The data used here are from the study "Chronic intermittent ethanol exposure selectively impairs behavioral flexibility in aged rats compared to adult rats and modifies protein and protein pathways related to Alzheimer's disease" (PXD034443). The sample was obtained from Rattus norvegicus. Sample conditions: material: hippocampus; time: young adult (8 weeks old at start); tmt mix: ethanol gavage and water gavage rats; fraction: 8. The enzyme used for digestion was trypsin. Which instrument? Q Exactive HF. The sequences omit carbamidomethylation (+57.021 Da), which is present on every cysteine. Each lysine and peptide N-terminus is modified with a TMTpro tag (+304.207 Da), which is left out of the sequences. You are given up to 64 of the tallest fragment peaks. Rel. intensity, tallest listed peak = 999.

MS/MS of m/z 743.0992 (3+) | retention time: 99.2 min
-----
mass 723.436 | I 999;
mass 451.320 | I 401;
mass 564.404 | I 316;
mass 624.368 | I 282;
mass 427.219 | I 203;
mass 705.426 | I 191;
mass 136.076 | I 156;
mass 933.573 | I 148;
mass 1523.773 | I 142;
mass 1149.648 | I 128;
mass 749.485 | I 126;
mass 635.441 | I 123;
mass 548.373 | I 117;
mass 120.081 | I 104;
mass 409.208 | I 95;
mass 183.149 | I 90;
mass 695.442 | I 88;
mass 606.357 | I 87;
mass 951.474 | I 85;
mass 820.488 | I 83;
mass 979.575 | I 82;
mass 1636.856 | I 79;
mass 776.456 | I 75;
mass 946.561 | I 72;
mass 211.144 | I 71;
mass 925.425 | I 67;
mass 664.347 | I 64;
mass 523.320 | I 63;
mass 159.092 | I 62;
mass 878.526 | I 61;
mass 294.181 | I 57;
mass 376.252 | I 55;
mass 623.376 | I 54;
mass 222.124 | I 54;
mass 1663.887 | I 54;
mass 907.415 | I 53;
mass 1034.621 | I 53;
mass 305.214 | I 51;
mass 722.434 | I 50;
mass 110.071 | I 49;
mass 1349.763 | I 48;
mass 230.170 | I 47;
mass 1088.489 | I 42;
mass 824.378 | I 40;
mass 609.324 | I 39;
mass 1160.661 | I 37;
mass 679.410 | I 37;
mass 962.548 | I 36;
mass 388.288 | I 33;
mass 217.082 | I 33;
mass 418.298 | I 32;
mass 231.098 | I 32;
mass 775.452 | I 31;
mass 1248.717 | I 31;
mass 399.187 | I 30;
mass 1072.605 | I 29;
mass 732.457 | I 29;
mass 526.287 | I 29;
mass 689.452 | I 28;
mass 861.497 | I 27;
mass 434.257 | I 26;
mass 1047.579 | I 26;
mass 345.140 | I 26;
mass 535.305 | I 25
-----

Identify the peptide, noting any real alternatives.
  AFTVPITDVTENALK [0.99]

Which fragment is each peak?
ion	m/z
b4	723.436
y1	451.320
y2	564.404
b3	624.368
internal PITD	427.219
b4-H2O	705.426
b6	933.573
b8	1149.648
y4	749.485
y3	635.441
Imm-F	120.081
internal PI-CO	183.149
a4	695.442
b3-H2O	606.357
b5	820.488
y6	979.575
internal PI	211.144
b2	523.320
y5	878.526
b1	376.252
b13	1663.887
b7	1034.621
tag ion	305.214
b10	1349.763
y6-NH3	962.548
internal TD	217.082
internal TE	231.098
b9	1248.717
y4-NH3	732.457
internal PITDV	526.287
y5-NH3	861.497
internal TEN	345.140

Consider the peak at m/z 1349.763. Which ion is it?
The identity of the m/z 1349.763 peak is b10: the first 10 residues (AFTVPITDVT), charge 1+.

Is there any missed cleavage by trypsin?
Zero.

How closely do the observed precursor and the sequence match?
m/z (calc) = 743.0992; error = 0.0 ppm.

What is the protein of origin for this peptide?
Leucine-rich repeat-containing protein 4B (Lrrc4b, P0CC10), residues 550 to 564; it is shared, with other genes numbering 1.